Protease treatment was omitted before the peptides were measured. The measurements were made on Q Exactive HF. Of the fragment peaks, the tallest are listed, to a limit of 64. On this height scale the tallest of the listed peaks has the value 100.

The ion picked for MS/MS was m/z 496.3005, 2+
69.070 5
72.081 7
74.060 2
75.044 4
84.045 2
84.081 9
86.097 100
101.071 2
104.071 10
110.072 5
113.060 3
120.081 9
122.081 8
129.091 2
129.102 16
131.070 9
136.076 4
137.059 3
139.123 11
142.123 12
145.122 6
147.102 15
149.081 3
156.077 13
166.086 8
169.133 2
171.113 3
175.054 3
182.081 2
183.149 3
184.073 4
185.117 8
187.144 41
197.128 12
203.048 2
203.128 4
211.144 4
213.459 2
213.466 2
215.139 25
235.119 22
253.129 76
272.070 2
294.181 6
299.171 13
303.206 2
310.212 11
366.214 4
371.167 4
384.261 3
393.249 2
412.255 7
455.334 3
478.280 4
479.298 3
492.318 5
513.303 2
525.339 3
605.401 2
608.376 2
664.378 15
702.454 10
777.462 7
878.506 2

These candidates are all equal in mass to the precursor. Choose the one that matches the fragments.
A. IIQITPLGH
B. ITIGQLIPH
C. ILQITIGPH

The peptide is ITIGQLIPH (B). b and y ions that find a matching peak: 2 for A, 9 for B and 3 for C.

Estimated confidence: confident, 99%
Matched peaks: 156.077 y1; 253.129 y2; 366.214 y3; 479.298 y4; 664.378 y6; 777.462 y7; 878.506 y8; 215.139 b2; 513.303 b5; 235.119 y2-H2O; 197.128 b2-H2O; 310.212 b3-H2O; 608.376 b6-H2O; 187.144 a2; 171.113 int. IG; 183.149 int. IP-CO; 211.144 int. IP; 299.171 int. IGQ; 412.255 int. IGQL; 74.060 imm. T; 84.045 imm. Q-NH3; 86.097 imm. L/I; 101.071 imm. Q; 110.072 imm. H